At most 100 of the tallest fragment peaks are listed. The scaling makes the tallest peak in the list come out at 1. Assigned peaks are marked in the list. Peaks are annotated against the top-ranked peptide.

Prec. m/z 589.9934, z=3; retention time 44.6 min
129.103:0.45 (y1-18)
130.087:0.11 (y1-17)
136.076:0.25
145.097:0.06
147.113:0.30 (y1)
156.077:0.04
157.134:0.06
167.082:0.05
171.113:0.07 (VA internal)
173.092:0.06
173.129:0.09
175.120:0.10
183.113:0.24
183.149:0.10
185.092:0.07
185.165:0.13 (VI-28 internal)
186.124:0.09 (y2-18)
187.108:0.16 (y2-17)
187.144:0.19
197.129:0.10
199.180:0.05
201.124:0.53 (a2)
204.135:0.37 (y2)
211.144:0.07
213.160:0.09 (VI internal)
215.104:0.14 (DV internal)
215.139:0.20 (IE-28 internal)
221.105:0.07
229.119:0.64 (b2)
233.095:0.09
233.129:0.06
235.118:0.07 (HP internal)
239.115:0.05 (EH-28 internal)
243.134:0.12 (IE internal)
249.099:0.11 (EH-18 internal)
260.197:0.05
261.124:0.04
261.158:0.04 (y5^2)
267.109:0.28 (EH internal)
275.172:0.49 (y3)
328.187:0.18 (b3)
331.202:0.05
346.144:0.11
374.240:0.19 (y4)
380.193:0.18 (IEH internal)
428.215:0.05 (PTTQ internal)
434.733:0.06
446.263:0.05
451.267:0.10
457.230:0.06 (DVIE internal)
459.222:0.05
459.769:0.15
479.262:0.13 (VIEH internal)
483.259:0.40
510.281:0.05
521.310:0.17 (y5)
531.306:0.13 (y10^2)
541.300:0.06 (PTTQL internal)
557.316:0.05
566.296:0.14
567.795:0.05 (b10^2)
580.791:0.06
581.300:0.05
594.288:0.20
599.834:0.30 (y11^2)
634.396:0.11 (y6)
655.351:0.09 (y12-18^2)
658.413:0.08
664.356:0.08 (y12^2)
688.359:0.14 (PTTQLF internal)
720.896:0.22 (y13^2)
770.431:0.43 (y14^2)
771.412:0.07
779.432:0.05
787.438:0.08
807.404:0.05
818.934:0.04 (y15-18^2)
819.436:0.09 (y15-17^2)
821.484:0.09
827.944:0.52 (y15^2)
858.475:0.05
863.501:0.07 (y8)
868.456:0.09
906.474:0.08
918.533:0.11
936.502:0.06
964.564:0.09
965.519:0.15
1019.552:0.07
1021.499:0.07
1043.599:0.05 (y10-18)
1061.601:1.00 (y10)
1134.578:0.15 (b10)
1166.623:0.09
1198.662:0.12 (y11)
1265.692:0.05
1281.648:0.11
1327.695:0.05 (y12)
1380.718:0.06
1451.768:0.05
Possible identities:
1) IDVIEHPTTQLFVAGK | 99%
Chemical formula: C81H130N20O24
Precursor mass error: +1.0 ppm
Explained intensity: 65%
Bonds covered: 13 of 15
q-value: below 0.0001
From protein: S8 family serine peptidase (GPY51_10405, A0A6L9JS33)
Location: 109-124
Protein's organism: Photorhabdus laumondii
Order taken from the database: P7-T8, T9-Q10

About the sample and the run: This one is from Photorhabdus laumondii. For digestion, trypsin was used. The measurements were made on Q Exactive.